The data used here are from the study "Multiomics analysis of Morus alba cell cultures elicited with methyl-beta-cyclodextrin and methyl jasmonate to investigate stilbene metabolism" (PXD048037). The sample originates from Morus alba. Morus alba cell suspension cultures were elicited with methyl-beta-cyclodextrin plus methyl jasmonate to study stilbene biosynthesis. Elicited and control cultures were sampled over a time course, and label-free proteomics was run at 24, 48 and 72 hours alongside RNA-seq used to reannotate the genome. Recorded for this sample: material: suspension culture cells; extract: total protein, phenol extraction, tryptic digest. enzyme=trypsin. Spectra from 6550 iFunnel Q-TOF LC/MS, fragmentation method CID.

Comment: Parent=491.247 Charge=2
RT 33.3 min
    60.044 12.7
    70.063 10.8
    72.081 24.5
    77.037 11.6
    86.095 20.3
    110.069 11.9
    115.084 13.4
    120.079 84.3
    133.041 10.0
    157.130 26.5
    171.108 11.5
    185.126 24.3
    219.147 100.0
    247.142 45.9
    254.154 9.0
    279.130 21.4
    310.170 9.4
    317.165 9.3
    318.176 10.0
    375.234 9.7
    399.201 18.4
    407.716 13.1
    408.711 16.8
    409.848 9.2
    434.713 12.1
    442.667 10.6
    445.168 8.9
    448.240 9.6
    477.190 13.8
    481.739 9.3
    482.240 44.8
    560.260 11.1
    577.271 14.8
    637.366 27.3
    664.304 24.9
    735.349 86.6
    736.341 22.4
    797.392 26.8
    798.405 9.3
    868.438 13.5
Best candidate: FVASELC(cam)R
Conf.: 98%
Competing matches: n/a
Modified residues: carbamidomethylation on C7
Formula: C42H68N12O13S
Calculated mass: 980.4750 Da
Explained intensity: 59%
Backbone bonds with an ion: 4 of 7
From protein: Sex determination protein tasselseed-2 (L484_008695, W9RB79)
Location: 184-191
Neutral mass: 980.479 Da
Residues the ladder does not order: F1-V2, L6-R8
Ions assigned: 60.04 immonium S, 72.08 immonium V, 86.10 immonium L/I, 120.08 immonium F, 133.04 immonium C(cam), 219.15 a2, 247.14 b2, 318.18 b3, 408.71 y7-H2O++, 448.24 y3, 482.24 parent-H2O++, 560.26 y4-NH3, 577.27 y4, 664.30 y5, 735.35 y6